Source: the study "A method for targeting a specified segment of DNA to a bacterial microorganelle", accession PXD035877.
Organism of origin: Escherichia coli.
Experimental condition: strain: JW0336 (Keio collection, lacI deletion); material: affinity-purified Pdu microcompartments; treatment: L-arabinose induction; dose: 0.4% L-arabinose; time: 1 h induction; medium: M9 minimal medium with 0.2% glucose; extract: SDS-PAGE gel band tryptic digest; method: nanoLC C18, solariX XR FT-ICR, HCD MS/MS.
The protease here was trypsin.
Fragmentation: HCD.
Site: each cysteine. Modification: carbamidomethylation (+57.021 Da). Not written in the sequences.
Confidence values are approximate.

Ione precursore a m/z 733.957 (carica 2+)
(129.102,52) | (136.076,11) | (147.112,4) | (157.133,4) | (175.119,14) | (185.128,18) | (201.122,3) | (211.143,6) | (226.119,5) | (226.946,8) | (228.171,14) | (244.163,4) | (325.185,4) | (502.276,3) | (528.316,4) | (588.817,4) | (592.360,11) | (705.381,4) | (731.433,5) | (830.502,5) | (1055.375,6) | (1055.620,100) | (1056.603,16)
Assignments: [(175.119, "y1"), (731.433, "y7"), (830.502, "y8"), (1055.620, "y10"), (528.316, "y10^2"), (592.360, "y11^2"), (185.128, "b2"), (157.133, "a2"), (226.119, "internal PQ"), (228.171, "internal VK"), (325.185, "internal PQV")]
Interpretation: LAVKPQVSALVSVR, very likely
Modifications: none; Calculated mass: 1465.8980 Da; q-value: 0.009; Observed mass: 1465.899 Da